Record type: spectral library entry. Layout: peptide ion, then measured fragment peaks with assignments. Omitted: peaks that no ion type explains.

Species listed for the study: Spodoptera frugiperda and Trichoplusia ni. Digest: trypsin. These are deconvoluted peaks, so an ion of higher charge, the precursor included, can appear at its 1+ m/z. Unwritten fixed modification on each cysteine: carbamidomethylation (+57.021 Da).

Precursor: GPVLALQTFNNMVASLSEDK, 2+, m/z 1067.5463
(1767.858 m/z, 55.1) [y(16)+]
(1696.852 m/z, 43.3) [y(15)+]
(1583.757 m/z, 60.5) [y(14)+]
(1565.719 m/z, 48.6) [y(14)-H2O+]
(1455.673 m/z, 100.0) [y(13)+]
(1354.639 m/z, 47.2) [y(12)+]
(1207.556 m/z, 38.8) [y(11)+]
(1093.525 m/z, 22.7) [y(10)+]
(979.469 m/z, 9.0) [y(9)+]
(848.443 m/z, 30.1) [y(8)+]
(749.368 m/z, 72.2) [y(7)+]
(678.327 m/z, 61.4) [y(6)+]
(591.300 m/z, 25.1) [y(5)+]
(551.353 m/z, 31.4) [b(6)+]
(523.360 m/z, 28.4) [a(6)+]
(478.211 m/z, 39.6) [y(4)+]
(438.271 m/z, 63.2) [b(5)+]
(410.276 m/z, 45.5) [a(5)+]
(367.232 m/z, 21.6) [b(4)+]
(339.239 m/z, 35.7) [a(4)+]
(262.139 m/z, 21.1) [y(2)+]
(254.150 m/z, 66.2) [b(3)+]
(226.155 m/z, 27.6) [a(3)+]
(155.082 m/z, 51.2) [b(2)+]
(127.087 m/z, 10.7) [a(2)+]
Match probability: 0.99

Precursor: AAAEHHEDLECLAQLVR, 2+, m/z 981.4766
(1961.952 m/z, 100.0) [p+]
(1619.776 m/z, 3.6) [y(13)+]
(1482.736 m/z, 70.3) [y(12)+]
(1345.684 m/z, 48.9) [y(11)+]
(1216.634 m/z, 23.5) [y(10)+]
(1101.611 m/z, 8.9) [y(9)+]
(988.528 m/z, 7.1) [y(8)+]
(861.353 m/z, 6.8) [b(8)+]
(859.484 m/z, 7.1) [y(7)+]
(810.400 m/z, 10.4) [y(13)++]
(746.326 m/z, 2.4) [b(7)+]
(617.287 m/z, 3.1) [b(6)+]
(589.283 m/z, 10.8) [a(6)+]
(586.363 m/z, 4.4) [y(5)+]
(480.219 m/z, 11.9) [b(5)+]
(452.225 m/z, 4.0) [a(5)+]
(275.127 m/z, 2.4) [HH internal]
(274.188 m/z, 2.0) [y(2)+]
(267.109 m/z, 3.2) [EH internal]
(175.119 m/z, 8.5) [y(1)+]
Match probability: 0.99

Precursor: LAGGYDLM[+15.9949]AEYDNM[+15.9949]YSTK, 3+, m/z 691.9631
(1237.497 m/z, 24.3) [y(10)+]
(1173.508 m/z, 22.7) [y(10)-CH4SO+]
(1166.478 m/z, 25.8) [y(9)+]
(1037.426 m/z, 100.0) [y(8)+]
(973.424 m/z, 58.3) [y(8)-CH4SO+]
(874.359 m/z, 82.9) [y(7)+]
(810.368 m/z, 31.8) [y(7)-CH4SO+]
(759.333 m/z, 24.1) [y(6)+]
(577.265 m/z, 26.9) [b(6)+]
(498.255 m/z, 21.6) [y(4)+]
(279.100 m/z, 19.9) [YD internal]
(248.160 m/z, 26.7) [y(2)+]
(185.128 m/z, 31.0) [b(2)+]
(157.133 m/z, 58.8) [a(2)+]
(147.112 m/z, 16.7) [y(1)+]
(136.075 m/z, 97.3) [Imm-Y]
(129.102 m/z, 12.7) [y(1)-H2O+]
Match probability: 0.99